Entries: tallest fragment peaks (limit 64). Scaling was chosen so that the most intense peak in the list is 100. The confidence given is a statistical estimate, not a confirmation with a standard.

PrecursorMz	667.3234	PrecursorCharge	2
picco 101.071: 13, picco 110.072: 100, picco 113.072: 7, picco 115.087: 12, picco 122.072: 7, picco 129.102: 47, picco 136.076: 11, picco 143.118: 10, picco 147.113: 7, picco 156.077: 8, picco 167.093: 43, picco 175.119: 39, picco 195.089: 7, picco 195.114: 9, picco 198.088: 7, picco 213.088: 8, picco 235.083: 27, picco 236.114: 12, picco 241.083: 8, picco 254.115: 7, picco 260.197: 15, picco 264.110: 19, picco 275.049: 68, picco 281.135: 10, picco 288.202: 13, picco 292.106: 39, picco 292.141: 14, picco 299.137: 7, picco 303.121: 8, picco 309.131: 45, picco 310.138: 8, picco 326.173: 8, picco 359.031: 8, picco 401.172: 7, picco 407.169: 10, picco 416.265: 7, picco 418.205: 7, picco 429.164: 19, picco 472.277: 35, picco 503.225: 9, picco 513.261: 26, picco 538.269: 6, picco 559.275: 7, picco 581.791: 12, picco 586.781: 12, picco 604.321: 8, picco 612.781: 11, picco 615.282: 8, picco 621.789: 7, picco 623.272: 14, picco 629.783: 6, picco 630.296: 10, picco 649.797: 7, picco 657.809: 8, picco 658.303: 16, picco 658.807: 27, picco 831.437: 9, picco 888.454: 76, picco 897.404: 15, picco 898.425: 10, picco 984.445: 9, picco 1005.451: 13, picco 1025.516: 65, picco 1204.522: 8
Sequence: [Carbamidomethyl]-NHHGSAQEQLR
Confidence: 65%
Could also be: NH[Carbamidomethyl]HGSAQEQLR [10%]
Fragment matches (first sequence): 101.071 -> Imm-Q; 110.072 -> Imm-H; 167.093 -> internal HG-CO; 175.119 -> y1+; 195.089 -> internal HG; 281.135 -> a2+; 288.202 -> y2+; 292.106 -> b2-NH3+; 309.131 -> b2+; 416.265 -> y3+; 429.164 -> b3-NH3+; 513.261 -> y9++; 581.791 -> y10++; 658.807 -> p-NH3++; 831.437 -> y7+; 888.454 -> y8+; 1025.516 -> y9+

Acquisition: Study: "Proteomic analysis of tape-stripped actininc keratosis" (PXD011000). The sample was prepared from Homo sapiens. Sample conditions: material: skin stratum corneum (tape strip); clinical group: actinic keratosis lesion. Proteins were digested with trypsin. Spectra were recorded on Q Exactive using HCD fragmentation.